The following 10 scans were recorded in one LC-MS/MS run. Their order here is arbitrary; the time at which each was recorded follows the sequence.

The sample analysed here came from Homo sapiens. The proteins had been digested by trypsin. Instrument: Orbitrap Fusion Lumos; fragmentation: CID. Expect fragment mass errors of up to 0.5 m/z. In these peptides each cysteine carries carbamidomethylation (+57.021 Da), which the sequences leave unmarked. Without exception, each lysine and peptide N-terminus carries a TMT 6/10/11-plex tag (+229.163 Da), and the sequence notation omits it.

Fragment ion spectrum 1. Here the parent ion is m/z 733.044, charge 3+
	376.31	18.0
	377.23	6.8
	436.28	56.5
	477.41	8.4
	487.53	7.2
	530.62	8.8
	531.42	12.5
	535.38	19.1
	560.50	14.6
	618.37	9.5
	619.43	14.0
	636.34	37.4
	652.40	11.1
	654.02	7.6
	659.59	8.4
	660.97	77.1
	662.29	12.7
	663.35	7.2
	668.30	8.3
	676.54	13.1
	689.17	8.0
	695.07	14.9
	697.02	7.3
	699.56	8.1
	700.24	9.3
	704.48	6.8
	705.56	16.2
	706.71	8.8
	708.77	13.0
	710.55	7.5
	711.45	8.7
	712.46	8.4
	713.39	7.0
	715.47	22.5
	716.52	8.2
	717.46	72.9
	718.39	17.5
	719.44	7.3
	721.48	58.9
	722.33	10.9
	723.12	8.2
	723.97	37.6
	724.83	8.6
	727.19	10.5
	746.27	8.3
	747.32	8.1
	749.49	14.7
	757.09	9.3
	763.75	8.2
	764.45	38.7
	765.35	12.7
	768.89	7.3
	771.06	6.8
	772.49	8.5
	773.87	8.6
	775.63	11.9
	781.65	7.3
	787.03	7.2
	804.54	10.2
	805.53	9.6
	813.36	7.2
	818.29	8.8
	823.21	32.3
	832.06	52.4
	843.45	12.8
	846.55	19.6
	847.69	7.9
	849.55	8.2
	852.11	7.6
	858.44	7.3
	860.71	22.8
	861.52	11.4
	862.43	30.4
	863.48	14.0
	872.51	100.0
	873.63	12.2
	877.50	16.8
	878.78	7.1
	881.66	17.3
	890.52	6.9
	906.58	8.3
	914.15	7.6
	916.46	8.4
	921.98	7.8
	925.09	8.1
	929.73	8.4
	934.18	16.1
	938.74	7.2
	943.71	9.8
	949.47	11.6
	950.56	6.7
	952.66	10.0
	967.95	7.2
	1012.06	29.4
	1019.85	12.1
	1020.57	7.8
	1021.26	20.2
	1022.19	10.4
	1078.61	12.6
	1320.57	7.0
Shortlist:
1) AWDFLSENQLQTVNFR, 0.99
Annotated peaks: 436.28 = y(3), 535.38 = y(4), 560.50 = y(9)^2, 618.37 = y(5)-18, 636.34 = y(5), 660.97 = b(9)^2, 668.30 = y(11)^2, 717.46 = b(10)^2, 727.19 = precursor-18^3, 749.49 = b(4), 764.45 = y(6), 765.35 = y(6) M+1, 781.65 = b(11)^2, 823.21 = b(12)-18^2, 832.06 = b(12)^2, 862.43 = b(5), 863.48 = b(5) M+1, 872.51 = b(13)-18^2, 877.50 = y(7), 881.66 = b(13)^2, 938.74 = b(14)^2, 1012.06 = b(15)^2, 1078.61 = b(7), 1320.57 = b(9)
RT: 137.0 min

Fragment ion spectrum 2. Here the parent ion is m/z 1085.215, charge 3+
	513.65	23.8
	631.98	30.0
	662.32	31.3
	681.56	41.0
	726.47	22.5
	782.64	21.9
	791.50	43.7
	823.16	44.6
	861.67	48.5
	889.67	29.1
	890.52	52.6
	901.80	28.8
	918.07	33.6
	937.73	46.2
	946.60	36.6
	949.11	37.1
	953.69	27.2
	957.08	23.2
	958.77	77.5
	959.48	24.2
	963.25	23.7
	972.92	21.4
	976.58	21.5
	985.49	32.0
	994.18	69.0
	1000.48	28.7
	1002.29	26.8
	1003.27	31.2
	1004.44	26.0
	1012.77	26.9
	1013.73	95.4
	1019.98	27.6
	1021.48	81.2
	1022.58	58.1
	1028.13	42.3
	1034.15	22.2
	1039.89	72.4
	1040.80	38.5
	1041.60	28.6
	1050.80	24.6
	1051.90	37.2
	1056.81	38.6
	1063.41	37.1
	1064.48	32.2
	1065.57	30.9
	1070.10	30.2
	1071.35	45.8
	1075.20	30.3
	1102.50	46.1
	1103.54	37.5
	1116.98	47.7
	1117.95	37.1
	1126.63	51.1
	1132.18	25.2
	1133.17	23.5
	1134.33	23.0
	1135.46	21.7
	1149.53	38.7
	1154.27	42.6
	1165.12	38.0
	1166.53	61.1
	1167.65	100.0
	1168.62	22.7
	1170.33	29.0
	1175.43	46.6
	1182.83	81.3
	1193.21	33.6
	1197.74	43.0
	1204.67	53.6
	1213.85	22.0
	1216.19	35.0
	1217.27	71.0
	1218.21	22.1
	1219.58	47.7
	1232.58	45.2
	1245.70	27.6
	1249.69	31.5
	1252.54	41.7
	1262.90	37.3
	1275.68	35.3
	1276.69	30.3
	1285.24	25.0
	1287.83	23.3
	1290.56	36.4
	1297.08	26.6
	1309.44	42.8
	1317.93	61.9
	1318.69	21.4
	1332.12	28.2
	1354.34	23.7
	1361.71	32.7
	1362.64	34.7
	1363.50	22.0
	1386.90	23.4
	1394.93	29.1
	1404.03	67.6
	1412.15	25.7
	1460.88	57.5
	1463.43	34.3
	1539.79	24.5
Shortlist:
1) FPLMQSSELVDSVQTLDIMVEDVLCR, 0.99
Annotated peaks: 662.32 = y(5), 791.50 = y(6), 889.67 = y(15)^2, 890.52 = y(7), 946.60 = b(15)^2, 1003.27 = b(16)^2, 1021.48 = y(8), 1022.58 = y(8) M+1, 1149.53 = b(8), 1182.83 = b(19)^2, 1204.67 = y(21)^2, 1245.70 = b(9)-17, 1249.69 = y(10), 1287.83 = b(21)-18^2, 1297.08 = b(21)^2, 1354.34 = b(22)^2, 1361.71 = b(10), 1362.64 = y(11), 1363.50 = y(11) M+1, 1394.93 = b(23)-18^2, 1404.03 = b(23)^2
RT: 165.4 min

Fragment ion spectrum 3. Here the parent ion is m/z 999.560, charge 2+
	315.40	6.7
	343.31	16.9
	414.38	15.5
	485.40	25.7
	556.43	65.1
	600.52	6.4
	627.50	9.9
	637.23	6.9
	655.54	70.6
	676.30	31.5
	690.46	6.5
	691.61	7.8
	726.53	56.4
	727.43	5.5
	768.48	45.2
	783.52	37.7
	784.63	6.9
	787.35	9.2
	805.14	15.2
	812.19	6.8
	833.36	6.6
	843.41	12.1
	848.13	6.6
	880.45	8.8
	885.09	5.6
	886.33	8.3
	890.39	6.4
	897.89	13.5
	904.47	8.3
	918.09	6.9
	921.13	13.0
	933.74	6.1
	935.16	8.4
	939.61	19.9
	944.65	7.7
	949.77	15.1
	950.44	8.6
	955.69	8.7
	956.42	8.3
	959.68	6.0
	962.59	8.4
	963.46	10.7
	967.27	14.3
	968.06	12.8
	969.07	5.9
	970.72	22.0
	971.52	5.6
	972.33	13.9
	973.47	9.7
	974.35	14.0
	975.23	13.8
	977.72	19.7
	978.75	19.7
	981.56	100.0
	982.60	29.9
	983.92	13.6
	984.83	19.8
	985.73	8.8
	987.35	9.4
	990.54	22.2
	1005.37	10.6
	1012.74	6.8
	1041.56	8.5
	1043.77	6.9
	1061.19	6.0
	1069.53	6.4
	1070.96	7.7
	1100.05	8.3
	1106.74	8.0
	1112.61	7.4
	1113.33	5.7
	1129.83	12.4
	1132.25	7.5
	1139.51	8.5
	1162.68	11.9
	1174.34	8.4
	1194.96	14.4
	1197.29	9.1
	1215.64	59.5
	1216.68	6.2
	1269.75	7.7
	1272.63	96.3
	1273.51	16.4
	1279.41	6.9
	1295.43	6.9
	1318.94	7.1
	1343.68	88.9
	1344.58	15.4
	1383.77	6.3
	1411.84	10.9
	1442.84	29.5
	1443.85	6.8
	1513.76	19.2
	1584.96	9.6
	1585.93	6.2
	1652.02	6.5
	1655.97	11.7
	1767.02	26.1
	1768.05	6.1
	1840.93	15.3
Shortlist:
1) LAAAVAGPGGLSGSTLVDGR, 0.99
Annotated peaks: 315.40 = a(1), 343.31 = b(1), 414.38 = b(2), 485.40 = b(3), 556.43 = b(4), 627.50 = a(5), 655.54 = b(5), 726.53 = b(6), 727.43 = b(6) M+1, 783.52 = b(7), 784.63 = b(7) M+1, 787.35 = y(8)-17, 880.45 = b(8), 990.54 = precursor-18^2, 1215.64 = y(13), 1216.68 = y(13) M+1, 1272.63 = y(14), 1273.51 = y(14) M+1, 1343.68 = y(15), 1344.58 = y(15) M+1, 1411.84 = a(15), 1442.84 = y(16), 1443.85 = y(16) M+1, 1513.76 = y(17), 1584.96 = y(18), 1585.93 = y(18) M+1, 1652.02 = b(17), 1655.97 = y(19), 1767.02 = b(18), 1768.05 = b(18) M+1
RT: 110.5 min

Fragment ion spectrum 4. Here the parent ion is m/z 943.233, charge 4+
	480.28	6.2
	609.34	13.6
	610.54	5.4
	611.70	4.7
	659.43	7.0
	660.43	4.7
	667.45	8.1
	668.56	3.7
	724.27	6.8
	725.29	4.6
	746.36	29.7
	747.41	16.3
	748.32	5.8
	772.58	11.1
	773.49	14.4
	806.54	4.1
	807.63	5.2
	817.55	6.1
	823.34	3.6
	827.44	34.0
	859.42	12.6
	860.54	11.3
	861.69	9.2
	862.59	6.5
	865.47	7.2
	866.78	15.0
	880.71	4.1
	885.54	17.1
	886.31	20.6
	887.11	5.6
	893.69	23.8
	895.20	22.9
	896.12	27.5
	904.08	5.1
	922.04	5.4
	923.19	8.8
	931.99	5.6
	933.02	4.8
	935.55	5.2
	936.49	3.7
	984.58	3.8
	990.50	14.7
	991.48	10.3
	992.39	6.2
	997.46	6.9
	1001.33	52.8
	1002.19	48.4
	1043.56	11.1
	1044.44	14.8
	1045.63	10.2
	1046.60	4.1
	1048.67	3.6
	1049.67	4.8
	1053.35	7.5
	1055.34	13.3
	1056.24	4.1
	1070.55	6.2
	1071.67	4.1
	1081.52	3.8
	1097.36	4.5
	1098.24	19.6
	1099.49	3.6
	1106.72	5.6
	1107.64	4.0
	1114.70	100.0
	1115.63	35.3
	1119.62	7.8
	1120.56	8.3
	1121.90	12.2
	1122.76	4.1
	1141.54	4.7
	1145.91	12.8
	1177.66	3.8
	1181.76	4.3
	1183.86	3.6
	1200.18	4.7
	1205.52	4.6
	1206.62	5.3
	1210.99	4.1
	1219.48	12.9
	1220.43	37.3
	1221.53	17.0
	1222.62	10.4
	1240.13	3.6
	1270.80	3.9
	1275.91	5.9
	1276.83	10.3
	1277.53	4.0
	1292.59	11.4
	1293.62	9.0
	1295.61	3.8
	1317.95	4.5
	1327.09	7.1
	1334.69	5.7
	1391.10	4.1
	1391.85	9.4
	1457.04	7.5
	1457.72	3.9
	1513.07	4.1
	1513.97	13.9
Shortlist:
1) MAVQFELEDLNLRPDPEPLLTEMIHEAAYR, 0.99
Annotated peaks: 480.28 = y(4), 609.34 = y(5), 659.43 = b(4), 667.45 = y(11)^2, 746.36 = y(6), 747.41 = y(6) M+1, 772.58 = y(13)^2, 806.54 = b(5), 859.42 = y(7), 885.54 = y(15)^2, 895.20 = b(13)^2, 935.55 = b(6), 936.49 = b(6) M+1, 990.50 = y(8), 1001.33 = b(15)^2, 1049.67 = b(16)^2, 1119.62 = y(9), 1177.66 = b(8), 1219.48 = b(19)^2, 1220.43 = y(10), 1221.53 = y(10) M+1, 1292.59 = b(9), 1293.62 = b(9) M+1
RT: 150.4 min

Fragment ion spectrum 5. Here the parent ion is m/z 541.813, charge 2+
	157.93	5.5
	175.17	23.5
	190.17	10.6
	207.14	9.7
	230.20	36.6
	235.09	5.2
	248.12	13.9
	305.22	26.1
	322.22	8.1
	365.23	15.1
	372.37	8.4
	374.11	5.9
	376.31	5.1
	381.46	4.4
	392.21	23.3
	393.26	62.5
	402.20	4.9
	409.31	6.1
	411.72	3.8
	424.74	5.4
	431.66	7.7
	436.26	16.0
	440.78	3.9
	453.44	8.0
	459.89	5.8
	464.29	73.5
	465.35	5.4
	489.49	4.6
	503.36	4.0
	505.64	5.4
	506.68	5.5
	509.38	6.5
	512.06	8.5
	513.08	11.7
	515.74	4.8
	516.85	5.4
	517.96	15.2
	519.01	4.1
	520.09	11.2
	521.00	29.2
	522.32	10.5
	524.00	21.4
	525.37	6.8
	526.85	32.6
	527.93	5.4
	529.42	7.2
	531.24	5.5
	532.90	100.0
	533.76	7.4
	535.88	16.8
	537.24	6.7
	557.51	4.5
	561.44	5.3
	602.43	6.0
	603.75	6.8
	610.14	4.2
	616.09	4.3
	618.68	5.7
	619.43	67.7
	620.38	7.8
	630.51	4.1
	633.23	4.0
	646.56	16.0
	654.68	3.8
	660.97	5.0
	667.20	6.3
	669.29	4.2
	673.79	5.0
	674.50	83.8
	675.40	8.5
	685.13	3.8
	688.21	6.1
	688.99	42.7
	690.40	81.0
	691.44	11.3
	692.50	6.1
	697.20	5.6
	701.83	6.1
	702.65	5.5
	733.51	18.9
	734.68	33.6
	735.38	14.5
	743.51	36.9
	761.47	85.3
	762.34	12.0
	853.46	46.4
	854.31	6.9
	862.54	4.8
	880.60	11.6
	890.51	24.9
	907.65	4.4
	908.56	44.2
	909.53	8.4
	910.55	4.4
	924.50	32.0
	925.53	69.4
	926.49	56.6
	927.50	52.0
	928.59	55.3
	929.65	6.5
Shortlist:
1) YAPLSFR, 0.99
Annotated peaks: 175.17 = y(1), 305.22 = y(2)-17, 322.22 = y(2), 365.23 = a(1), 392.21 = y(3)-17, 393.26 = b(1), 409.31 = y(3), 436.26 = a(2), 464.29 = b(2), 465.35 = b(2) M+1, 522.32 = y(4), 532.90 = precursor-18^2, 561.44 = b(3), 619.43 = y(5), 620.38 = y(5) M+1, 674.50 = b(4), 675.40 = b(4) M+1, 690.40 = y(6), 691.44 = y(6) M+1, 733.51 = a(5), 743.51 = b(5)-18, 761.47 = b(5), 762.34 = b(5) M+1, 890.51 = b(6)-18, 908.56 = b(6), 909.53 = b(6) M+1
RT: 80.3 min

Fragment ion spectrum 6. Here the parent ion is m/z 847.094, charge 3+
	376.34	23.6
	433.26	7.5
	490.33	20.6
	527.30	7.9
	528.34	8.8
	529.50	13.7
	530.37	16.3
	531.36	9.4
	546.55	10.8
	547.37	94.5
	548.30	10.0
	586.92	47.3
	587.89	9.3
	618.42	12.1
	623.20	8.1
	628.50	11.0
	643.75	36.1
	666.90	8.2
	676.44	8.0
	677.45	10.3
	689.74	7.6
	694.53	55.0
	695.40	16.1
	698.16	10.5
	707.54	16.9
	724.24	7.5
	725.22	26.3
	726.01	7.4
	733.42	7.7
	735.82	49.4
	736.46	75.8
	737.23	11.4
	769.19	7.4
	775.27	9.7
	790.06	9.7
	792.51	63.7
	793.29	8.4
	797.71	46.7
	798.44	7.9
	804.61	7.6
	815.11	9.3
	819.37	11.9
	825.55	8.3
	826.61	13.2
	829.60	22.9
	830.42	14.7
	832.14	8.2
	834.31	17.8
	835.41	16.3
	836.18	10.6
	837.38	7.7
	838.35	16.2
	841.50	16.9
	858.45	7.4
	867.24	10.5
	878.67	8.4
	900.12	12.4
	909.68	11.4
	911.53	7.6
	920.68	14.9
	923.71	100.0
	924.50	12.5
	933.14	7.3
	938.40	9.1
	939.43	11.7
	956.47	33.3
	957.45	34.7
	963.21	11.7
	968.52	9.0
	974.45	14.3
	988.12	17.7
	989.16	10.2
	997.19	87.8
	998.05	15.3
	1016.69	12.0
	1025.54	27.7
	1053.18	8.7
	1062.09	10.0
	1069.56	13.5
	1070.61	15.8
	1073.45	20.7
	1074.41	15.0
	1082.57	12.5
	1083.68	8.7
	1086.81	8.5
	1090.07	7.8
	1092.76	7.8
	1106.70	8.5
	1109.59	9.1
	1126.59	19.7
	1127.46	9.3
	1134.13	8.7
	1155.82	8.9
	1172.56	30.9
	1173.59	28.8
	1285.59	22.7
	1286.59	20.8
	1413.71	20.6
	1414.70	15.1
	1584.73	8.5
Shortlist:
1) YDFDSSEVLQGLDFFGNK, 0.99
Annotated peaks: 376.34 = y(1), 490.33 = y(2), 530.37 = y(3)-17, 547.37 = y(3), 548.30 = y(3) M+1, 586.92 = b(8)^2, 643.75 = b(9)^2, 676.44 = y(4)-18, 694.53 = y(4), 695.40 = y(4) M+1, 707.54 = b(10)^2, 735.82 = b(11)^2, 792.51 = b(12)^2, 798.44 = y(12)^2, 841.50 = y(5), 923.71 = b(14)^2, 956.47 = y(6), 988.12 = b(15)-18^2, 997.19 = b(15)^2, 1016.69 = y(16)^2 or b(16)-18^2, 1025.54 = b(16)^2, 1069.56 = y(7), 1073.45 = b(7), 1074.41 = b(7) M+1, 1082.57 = b(17)^2, 1109.59 = y(8)-17, 1126.59 = y(8), 1127.46 = y(8) M+1, 1172.56 = b(8), 1173.59 = b(8) M+1, 1285.59 = b(9), 1286.59 = b(9) M+1, 1413.71 = b(10), 1414.70 = b(10) M+1
RT: 147.8 min

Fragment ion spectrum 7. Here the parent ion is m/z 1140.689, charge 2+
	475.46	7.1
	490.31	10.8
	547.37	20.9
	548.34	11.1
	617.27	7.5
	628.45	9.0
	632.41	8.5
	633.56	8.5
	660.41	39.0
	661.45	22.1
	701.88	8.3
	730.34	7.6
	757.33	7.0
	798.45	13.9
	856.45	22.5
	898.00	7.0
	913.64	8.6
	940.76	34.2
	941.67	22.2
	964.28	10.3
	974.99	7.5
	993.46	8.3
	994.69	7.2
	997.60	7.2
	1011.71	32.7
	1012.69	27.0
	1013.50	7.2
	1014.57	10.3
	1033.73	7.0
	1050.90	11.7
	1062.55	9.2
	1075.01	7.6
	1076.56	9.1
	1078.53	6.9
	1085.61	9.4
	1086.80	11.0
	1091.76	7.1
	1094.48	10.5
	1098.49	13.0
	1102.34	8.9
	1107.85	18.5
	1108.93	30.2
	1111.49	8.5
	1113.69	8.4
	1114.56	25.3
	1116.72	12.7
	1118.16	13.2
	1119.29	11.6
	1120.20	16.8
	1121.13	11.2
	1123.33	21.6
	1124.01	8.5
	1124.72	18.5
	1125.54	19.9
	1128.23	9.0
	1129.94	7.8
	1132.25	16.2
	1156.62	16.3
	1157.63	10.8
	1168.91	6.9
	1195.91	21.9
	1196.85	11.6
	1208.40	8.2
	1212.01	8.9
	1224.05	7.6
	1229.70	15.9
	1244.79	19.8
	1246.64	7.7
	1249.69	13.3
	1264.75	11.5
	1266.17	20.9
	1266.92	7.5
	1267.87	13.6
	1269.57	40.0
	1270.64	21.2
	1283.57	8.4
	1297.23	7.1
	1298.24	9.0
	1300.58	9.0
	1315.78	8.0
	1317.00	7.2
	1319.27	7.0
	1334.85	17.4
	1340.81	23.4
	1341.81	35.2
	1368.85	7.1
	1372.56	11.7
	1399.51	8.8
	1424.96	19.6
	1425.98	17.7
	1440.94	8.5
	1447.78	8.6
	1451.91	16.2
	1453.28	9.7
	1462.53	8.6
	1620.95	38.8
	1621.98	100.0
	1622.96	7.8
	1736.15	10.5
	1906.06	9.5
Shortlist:
1) EMGLPVGTAAIAPIIAAVK, 0.99
Annotated peaks: 475.46 = y(2), 490.31 = b(2), 547.37 = b(3), 617.27 = y(4), 632.41 = a(4), 660.41 = b(4), 661.45 = b(4) M+1, 730.34 = y(5), 757.33 = b(5), 856.45 = b(6), 913.64 = b(7), 940.76 = y(7), 941.67 = y(7) M+1, 997.60 = b(8)-17, 1011.71 = y(8), 1014.57 = b(8), 1085.61 = b(9), 1107.85 = y(9)-17, 1124.72 = y(9), 1156.62 = b(10), 1157.63 = b(10) M+1, 1195.91 = y(10), 1196.85 = y(10) M+1, 1269.57 = b(11), 1270.64 = b(11) M+1, 1340.81 = b(12), 1424.96 = y(13), 1425.98 = y(13) M+1, 1620.95 = y(15)
RT: 147.6 min

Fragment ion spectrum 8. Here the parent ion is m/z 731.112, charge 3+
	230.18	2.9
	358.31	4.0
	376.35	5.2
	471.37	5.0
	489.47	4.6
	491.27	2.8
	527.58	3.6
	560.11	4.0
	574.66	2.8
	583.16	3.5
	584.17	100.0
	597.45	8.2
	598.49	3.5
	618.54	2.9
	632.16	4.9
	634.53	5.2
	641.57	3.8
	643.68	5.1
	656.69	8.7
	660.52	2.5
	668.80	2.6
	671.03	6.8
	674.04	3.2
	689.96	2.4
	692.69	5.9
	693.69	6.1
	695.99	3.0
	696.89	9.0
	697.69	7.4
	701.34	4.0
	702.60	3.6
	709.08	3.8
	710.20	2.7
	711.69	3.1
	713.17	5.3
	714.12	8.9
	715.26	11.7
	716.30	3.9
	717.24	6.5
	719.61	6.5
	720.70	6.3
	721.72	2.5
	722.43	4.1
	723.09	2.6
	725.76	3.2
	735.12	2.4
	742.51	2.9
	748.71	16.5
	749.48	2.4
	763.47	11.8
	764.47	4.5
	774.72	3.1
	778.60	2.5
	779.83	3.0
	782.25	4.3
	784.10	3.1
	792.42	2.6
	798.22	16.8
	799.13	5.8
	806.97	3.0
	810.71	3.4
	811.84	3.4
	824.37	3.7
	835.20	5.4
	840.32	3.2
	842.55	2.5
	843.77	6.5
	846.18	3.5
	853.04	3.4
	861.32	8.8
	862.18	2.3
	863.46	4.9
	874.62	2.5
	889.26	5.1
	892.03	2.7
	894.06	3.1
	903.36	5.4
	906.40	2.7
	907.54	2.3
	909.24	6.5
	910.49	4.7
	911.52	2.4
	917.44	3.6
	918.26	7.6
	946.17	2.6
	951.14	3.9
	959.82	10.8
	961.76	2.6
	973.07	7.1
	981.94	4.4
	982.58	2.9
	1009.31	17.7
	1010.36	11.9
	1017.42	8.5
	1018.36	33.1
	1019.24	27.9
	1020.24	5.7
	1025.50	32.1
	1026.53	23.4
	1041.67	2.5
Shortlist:
1) QLYEFDIKVPLLVR, 0.99
Annotated peaks: 358.31 = b(1), 471.37 = b(2), 584.17 = y(8)^2, 597.45 = y(5), 598.49 = y(5) M+1, 634.53 = b(3), 715.26 = y(10)^2, 748.71 = b(8)^2, 763.47 = b(4), 764.47 = b(4) M+1, 798.22 = b(9)^2, 861.32 = y(12)^2, 959.82 = b(12)^2, 1009.31 = b(13)^2, 1025.50 = b(6), 1026.53 = b(6) M+1
RT: 140.3 min

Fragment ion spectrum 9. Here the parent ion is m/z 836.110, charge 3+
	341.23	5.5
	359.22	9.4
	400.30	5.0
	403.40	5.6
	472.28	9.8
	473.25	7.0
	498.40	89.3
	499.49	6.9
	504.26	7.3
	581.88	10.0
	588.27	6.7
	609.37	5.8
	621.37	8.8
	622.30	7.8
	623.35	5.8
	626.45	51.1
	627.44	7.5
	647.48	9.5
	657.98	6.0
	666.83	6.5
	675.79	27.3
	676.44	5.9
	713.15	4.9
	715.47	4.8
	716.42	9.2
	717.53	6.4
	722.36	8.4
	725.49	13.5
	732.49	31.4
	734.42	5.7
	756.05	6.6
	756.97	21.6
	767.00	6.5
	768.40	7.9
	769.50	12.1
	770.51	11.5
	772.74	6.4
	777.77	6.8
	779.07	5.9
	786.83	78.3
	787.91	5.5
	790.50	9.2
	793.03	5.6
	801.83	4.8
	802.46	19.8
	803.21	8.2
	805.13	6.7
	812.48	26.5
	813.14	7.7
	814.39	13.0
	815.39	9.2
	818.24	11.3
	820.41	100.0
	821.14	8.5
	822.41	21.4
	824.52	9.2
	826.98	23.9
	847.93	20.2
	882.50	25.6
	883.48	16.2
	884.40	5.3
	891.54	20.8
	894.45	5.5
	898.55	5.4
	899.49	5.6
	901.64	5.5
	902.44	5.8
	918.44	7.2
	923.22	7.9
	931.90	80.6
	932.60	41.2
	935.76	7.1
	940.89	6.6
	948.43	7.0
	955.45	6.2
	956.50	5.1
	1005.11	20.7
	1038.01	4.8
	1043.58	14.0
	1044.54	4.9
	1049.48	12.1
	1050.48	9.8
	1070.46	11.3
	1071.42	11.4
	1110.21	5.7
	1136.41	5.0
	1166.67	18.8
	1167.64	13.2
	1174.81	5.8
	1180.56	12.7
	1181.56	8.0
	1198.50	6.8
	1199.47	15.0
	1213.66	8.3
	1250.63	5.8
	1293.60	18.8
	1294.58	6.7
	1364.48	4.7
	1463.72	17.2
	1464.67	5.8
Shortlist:
1) AVSTSDTGTMLGLCASVQPLLR, 0.99
Annotated peaks: 400.30 = b(2), 498.40 = y(4), 499.49 = y(4) M+1, 609.37 = y(5)-17, 626.45 = y(5), 627.44 = y(5) M+1, 647.48 = b(11)^2, 675.79 = b(12)^2, 725.49 = y(6), 732.49 = b(13)^2, 790.50 = b(6), 812.48 = y(7), 847.93 = b(15)^2, 882.50 = b(16)-18^2, 891.54 = b(7) or b(16)^2, 931.90 = b(17)-18^2, 948.43 = b(8), 1005.11 = b(18)^2, 1043.58 = y(9), 1049.48 = b(9), 1050.48 = b(9) M+1, 1110.21 = b(20)^2, 1166.67 = b(21)^2, 1180.56 = b(10), 1181.56 = b(10) M+1, 1213.66 = y(11), 1293.60 = b(11), 1294.58 = b(11) M+1, 1463.72 = b(13), 1464.67 = b(13) M+1
RT: 128.6 min

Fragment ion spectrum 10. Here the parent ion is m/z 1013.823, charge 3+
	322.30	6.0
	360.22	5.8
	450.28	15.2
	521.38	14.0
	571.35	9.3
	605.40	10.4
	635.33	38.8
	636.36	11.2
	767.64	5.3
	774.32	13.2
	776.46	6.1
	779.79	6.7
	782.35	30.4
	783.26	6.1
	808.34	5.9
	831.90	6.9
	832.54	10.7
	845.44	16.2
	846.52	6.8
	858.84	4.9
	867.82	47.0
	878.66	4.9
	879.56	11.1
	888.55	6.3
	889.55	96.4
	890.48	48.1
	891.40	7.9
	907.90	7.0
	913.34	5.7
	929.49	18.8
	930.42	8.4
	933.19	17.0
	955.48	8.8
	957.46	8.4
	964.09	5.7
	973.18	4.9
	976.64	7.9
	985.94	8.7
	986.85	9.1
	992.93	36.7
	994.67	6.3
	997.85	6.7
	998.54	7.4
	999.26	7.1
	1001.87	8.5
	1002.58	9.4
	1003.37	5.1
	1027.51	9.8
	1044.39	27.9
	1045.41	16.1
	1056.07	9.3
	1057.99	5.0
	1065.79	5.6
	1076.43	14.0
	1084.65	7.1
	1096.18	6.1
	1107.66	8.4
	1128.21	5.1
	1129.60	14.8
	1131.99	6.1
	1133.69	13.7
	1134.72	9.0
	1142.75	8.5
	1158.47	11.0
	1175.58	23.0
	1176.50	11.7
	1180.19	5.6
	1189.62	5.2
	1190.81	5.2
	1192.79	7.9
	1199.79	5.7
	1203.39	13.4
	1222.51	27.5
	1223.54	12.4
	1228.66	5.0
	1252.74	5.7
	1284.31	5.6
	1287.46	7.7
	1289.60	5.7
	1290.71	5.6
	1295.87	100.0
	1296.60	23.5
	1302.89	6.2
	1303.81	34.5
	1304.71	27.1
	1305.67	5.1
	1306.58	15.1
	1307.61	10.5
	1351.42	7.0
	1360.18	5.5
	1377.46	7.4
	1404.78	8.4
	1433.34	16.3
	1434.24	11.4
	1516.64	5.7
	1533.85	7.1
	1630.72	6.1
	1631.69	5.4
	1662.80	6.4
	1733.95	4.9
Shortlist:
1) LYVGNIPFGITEEAMMDFFNAQM(ox)R, 0.99
Annotated peaks: 322.30 = y(2), 450.28 = y(3), 521.38 = y(4), 605.40 = b(3), 635.33 = y(5), 636.36 = y(5) M+1, 767.64 = b(12)^2, 776.46 = b(5), 782.35 = y(6), 783.26 = y(6) M+1, 831.90 = b(13)^2, 867.82 = b(14)^2, 889.55 = b(6), 890.48 = b(6) M+1, 929.49 = y(7), 930.42 = y(7) M+1, 933.19 = b(15)^2, 998.54 = b(16)^2, 1027.51 = y(17)^2 or y(8)-17, 1044.39 = y(8), 1045.41 = y(8) M+1, 1056.07 = b(17)^2, 1076.43 = y(18)^2, 1129.60 = b(18)^2, 1133.69 = b(8), 1134.72 = b(8) M+1, 1158.47 = y(9)-17, 1175.58 = y(9), 1176.50 = y(9) M+1, 1189.62 = y(20)^2, 1190.81 = b(9), 1203.39 = b(19)^2, 1289.60 = y(10)-17, 1290.71 = y(10)-17 M+1, 1295.87 = b(21)^2, 1303.81 = b(10), 1304.71 = b(10) M+1, 1306.58 = y(10), 1307.61 = y(10) M+1, 1404.78 = b(11), 1433.34 = b(23)^2, 1533.85 = b(12), 1662.80 = b(13), 1733.95 = b(14)
RT: 162.1 min